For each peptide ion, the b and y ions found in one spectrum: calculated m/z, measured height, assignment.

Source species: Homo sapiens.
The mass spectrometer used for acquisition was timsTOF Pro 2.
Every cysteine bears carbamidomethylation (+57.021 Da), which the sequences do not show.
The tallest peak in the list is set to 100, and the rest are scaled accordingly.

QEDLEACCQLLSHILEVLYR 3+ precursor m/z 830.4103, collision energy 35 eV
373.1354 34 b3
451.2664 39 y3
486.2195 41 b4
521.8058 42 y8(2+)
550.3348 65 y4
565.3218 67 y9(2+)
621.8639 38 y10(2+)
678.4059 98 y11(2+)
679.3774 20 y5
686.2991 100 b6
792.4614 10 y6
822.4505 38 y13(2+)
846.3298 32 b7
902.4658 68 y14(2+)
905.5455 12 y7
937.9844 71 y15(2+)
1002.5057 70 y16(2+)
1042.6044 23 y8
1059.0477 70 y17(2+)
1116.5612 46 y18(2+)
1129.6365 19 y9
1181.0825 10 y19(2+)
1242.7205 10 y10

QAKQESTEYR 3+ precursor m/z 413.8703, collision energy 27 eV
328.1979 5 b3
338.1823 82 y2
467.2249 100 y3
533.2460 12 b9(2+)
556.2726 11 y9(2+)
568.2726 72 y4
655.3046 16 y5
784.3472 9 y6
912.4058 23 y7

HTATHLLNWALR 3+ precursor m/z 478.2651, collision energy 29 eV
274.6324 100 b5(2+)
310.1510 48 b3
387.7165 16 b7(2+)
411.1987 23 b4
537.7776 12 b9(2+)
545.3195 61 y4
548.2576 26 b5
659.3624 54 y5
661.3416 31 b6
772.4464 83 y6
885.5305 11 y7

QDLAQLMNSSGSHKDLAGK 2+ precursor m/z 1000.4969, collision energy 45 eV
357.1768 19 b3
388.2554 64 y4
428.2140 78 b4
503.2824 19 y5
556.2726 61 b5
631.3774 62 y6
669.3566 59 b6
768.4363 100 y7
800.3971 38 b7
855.4683 67 y8
914.4400 42 b8
999.5218 86 y10
1001.4720 83 b9
1086.5538 59 y11
1331.6372 41 y13
1572.7799 31 y15
1643.8170 33 y16

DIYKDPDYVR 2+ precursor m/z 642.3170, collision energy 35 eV
392.1816 9 b3
437.2507 34 y3
520.2766 14 b4
552.2776 8 y4
635.3035 3 b5
649.3304 100 y5
732.3563 11 b6
764.3574 52 y6
847.3832 10 b7
892.4523 40 y7
1055.5156 34 y8
1109.5150 9 b9